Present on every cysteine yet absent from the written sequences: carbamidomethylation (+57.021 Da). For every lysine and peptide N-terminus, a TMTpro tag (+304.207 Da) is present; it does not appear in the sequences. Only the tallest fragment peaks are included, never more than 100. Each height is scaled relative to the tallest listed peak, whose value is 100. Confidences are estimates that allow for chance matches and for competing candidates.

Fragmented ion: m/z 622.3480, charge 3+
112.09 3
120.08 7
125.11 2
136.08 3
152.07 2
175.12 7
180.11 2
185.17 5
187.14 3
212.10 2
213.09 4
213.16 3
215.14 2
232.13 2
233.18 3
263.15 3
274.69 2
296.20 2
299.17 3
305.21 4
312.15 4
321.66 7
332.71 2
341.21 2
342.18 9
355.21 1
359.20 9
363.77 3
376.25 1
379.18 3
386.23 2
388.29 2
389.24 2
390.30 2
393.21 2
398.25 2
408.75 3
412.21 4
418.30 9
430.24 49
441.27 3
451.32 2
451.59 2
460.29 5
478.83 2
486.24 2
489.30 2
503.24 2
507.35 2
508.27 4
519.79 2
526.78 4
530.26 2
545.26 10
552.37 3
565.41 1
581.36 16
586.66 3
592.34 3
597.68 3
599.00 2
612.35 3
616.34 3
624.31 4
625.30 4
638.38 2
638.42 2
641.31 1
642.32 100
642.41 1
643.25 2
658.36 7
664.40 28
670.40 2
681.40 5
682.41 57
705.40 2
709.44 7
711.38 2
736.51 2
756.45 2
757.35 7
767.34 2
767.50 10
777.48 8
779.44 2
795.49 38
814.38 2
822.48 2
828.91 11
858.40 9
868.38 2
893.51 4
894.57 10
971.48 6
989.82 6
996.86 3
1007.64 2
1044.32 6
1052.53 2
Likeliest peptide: LYTLVLTDPDAPSR
Confidence: secure, 99%
Next best: none
PTMs: only the fixed ones; Chemical formula: C78[13C]7H138N18[15N]2O26; Mass error: -2.4 ppm; Share of listed intensity explained: 71%; Cleavages seen: 12 of 13; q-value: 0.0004; Organism: Homo sapiens
Annotation: 175.12 y1 +R; 359.20 y3 +PS; 180.11 y3++; 430.24 y4 +A; 545.26 y5 +D; 642.32 y6 +P; 321.66 y6++; 757.35 y7 +D; 379.18 y7++; 858.40 y8 +T; 971.48 y9 +L; 486.24 y9++; 418.30 b1 +L; 581.36 b2 +Y; 682.41 b3 +T; 795.49 b4 +L; 894.57 b5 +V; 1007.64 b6 +L; 342.18 y3-NH3; 624.31 y6-H2O; 625.30 y6-NH3; 1052.53 y10-H2O; 526.78 y10-H2O++; 664.40 b3-H2O; 777.48 b4-H2O; 390.30 a1; 767.50 a4; 616.34 precursor-H2O+++; 185.17 internal LV-CO; 187.14 internal TL-CO; 213.16 internal LV; 215.14 internal TL; 112.09 imm(R-NH3); 136.08 imm(Y); 305.21 cleaved tag

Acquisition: The sample material stems from Homo sapiens. Experimental condition: run type: fraction series; material: spinal cord tissue; extract: high-pH reversed-phase peptide fraction; fraction: 23. Protease: trypsin. Fragmentation: HCD; instrument: Orbitrap Astral.